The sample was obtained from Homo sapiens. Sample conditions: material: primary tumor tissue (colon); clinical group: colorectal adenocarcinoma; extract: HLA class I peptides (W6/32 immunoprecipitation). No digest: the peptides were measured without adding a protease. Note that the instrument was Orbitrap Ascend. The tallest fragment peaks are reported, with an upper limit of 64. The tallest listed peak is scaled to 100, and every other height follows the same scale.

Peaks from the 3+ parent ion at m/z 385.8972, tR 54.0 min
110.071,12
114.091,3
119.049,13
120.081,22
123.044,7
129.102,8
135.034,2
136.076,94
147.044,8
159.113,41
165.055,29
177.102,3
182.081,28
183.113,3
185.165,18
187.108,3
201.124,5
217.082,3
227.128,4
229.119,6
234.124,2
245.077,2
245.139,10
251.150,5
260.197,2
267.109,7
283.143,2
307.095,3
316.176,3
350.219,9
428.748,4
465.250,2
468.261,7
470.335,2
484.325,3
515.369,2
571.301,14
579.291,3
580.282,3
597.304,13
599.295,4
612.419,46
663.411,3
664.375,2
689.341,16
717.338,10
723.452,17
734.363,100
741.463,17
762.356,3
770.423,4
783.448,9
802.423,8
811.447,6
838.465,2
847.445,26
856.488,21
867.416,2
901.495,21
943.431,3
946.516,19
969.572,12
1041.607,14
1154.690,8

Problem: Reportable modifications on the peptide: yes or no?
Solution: Modifications to report: none.

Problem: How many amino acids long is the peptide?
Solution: Length: 10 residues.

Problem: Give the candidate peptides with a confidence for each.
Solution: SVIDEPVRLK, 0.99

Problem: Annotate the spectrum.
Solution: y5 612.419; a2 159.113; y7 856.488; y6 741.463; y6-18 723.452; y8 969.572; y1-18 129.102; y7(2+) 428.748; b2 187.108; y2 260.197; y4 515.369
Likely also present: VIHEKGFYY/3 at m/z 385.87, with y1 182.081; b3 350.219; b6 664.375; b7 811.447; y7 943.431